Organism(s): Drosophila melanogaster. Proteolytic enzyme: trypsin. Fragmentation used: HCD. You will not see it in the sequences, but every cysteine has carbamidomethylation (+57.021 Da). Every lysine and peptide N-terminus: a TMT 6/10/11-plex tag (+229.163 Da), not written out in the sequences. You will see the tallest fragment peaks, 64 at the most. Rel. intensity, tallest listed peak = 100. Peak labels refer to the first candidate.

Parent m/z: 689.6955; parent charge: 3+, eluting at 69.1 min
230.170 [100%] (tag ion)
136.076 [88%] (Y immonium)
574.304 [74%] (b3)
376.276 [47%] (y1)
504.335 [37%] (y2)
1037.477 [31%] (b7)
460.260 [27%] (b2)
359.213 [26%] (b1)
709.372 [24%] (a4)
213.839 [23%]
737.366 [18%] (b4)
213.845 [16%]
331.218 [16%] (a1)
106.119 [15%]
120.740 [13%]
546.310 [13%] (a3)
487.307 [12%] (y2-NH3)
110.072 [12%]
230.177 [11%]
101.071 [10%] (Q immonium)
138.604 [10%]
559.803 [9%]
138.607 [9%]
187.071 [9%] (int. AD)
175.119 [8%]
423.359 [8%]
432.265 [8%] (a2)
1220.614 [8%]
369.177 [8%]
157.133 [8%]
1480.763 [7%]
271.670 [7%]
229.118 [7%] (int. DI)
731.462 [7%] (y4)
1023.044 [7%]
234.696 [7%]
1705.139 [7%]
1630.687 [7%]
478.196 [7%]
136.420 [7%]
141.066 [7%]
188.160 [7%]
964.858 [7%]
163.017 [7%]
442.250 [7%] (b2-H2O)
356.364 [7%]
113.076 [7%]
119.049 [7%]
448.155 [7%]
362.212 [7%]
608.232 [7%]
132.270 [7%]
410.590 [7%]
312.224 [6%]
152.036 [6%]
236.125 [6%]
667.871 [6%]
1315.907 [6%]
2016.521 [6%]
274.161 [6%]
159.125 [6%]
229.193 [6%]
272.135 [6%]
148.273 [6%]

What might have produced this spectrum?
  ETNYQGDIADNLQK (prob. 0.99)

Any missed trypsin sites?
No, none.

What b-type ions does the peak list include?
b1, b2, b3, b4 and b7.

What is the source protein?
Importin-9 (Ipo9, Q9VGP4), residues 972 to 985.